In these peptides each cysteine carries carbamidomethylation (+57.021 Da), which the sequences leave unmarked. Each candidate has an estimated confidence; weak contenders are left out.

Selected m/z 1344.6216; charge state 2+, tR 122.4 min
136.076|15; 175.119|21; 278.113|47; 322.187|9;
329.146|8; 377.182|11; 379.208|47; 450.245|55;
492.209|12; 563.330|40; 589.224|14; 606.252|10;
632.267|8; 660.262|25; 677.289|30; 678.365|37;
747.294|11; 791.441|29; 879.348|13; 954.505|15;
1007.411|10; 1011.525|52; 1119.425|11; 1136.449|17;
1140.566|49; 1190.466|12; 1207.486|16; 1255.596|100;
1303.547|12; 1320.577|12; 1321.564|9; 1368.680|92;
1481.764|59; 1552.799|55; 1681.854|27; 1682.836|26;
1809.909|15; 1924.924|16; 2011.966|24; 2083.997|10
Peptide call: YNVDNASDQEALLDEGYLDIAGFR (50%) / YNVDNASDQEALLDEGYIDIAGFR (50%)
The sequence fits with Ile and with Leu.
Precursor neutral mass: 2687.229 Da
Assigned peaks (best match): Imm-Y at 136.076 | y1 at 175.119 | b2 at 278.113 | y2 at 322.187 | internal NVD at 329.146 | b3 at 377.182 | y3 at 379.208 | y4 at 450.245 | b4 at 492.209 | y5 at 563.330 | b5-NH3 at 589.224 | b5 at 606.252 | b6-NH3 at 660.262 | b6 at 677.289 | b7-NH3 at 747.294 | y7 at 791.441 | b8 at 879.348 | y8 at 954.505 | b9 at 1007.411 | y9 at 1011.525 | b10-NH3 at 1119.425 | b10 at 1136.449 | y10 at 1140.566 | b11-NH3 at 1190.466 | b11 at 1207.486 | y11 at 1255.596 | b12-NH3 at 1303.547 | b12 at 1320.577 | y12 at 1368.680 | y13 at 1481.764 | y14 at 1552.799 | y15 at 1681.854 | y16 at 1809.909 | y17 at 1924.924 | y18 at 2011.966

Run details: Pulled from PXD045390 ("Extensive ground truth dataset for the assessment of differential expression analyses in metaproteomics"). The proteins underwent trypsin digestion. Precursors were fragmented using HCD; instrument: Orbitrap Exploris 480.